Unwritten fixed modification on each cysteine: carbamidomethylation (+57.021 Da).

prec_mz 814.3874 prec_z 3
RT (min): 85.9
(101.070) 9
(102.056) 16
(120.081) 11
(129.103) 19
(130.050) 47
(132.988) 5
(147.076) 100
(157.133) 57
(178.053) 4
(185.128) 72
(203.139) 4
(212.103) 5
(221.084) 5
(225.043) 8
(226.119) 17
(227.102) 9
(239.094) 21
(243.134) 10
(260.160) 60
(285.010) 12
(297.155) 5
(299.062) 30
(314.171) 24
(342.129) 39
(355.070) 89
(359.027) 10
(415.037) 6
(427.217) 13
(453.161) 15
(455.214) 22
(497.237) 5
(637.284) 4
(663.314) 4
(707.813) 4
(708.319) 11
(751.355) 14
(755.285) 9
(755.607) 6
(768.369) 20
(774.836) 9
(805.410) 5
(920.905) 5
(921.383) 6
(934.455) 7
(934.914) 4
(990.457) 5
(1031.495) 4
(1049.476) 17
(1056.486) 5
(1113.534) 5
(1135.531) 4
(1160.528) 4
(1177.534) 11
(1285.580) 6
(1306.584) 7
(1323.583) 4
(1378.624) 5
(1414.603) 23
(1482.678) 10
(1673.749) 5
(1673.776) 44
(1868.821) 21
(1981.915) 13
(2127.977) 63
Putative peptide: ALEPEDLPQAAEQDEM(ox)RLELQ
Match confidence: 99%
Formula: C102H165N27O40S | Monoisotopic mass: 2440.1428 Da | Precursor mass error: -1.0 ppm | Matched intensity: 60% | Species: Mus musculus | Neutral mass: 2440.140 Da
Identified fragments: 147.076 (y1) | 260.160 (y2) | 805.410 (y6) | 934.455 (y7) | 1049.476 (y8) | 1177.534 (y9) | 1306.584 (y10) | 1673.776 (y14) | 2127.977 (y18) | 185.128 (b2) | 314.171 (b3) | 768.369 (b7) | 130.050 (y1-NH3) | 243.134 (y2-NH3) | 1031.495 (y8-H2O) | 1160.528 (y9-NH3) | 637.284 (b6-H2O) | 157.133 (a2) | 226.119 (internal PQ) | 227.102 (internal EP) | 297.155 (internal PQA) | 342.129 (internal PED) | 455.214 (internal PEDL) | 101.070 (immonium Q) | 102.056 (immonium E)

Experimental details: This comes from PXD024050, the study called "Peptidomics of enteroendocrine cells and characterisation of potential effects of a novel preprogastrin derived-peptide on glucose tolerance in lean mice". Species: Mus musculus. Keep in mind that nobody digested this sample with a protease before measuring it. The experiment used Q Exactive as its mass spectrometer.